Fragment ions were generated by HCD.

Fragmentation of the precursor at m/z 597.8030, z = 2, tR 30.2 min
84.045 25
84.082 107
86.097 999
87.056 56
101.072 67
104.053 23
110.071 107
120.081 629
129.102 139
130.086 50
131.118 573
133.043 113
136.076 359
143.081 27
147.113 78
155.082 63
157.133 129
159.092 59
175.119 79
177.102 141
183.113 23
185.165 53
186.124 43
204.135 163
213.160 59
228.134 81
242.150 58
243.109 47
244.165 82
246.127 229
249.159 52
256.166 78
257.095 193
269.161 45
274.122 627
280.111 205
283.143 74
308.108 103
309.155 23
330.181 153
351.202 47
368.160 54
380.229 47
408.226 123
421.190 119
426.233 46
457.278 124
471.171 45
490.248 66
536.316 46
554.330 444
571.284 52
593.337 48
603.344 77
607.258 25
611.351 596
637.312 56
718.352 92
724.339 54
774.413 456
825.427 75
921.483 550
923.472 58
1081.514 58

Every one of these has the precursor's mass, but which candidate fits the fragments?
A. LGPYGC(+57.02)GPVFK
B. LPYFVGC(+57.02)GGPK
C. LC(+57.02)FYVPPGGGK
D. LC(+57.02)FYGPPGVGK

D. Ion matches (b and y): 2 for A, 3 for B, 8 for C and 10 for D.

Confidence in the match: confident
Fragment ions: {"immonium K-NH3": 84.082, "immonium L/I": 86.097, "immonium F": 120.081, "y1-H2O": 129.102, "y1-NH3": 130.086, "immonium C(cam)": 133.043, "immonium Y": 136.076, "y1": 147.113, "internal GP": 155.082, "y2-H2O": 186.124, "y2": 204.135, "a2": 246.127, "b2": 274.122, "internal C(+57.02)F-CO": 280.111, "internal C(+57.02)F": 308.108, "internal GPPG": 309.155, "internal PPGV": 351.202, "internal FYG": 368.160, "internal PPGVG": 408.226, "b3": 421.190, "y5": 457.278, "internal C(+57.02)FY": 471.171, "y6": 554.330, "y7": 611.351, "y8": 774.413, "y9": 921.483, "y10": 1081.514}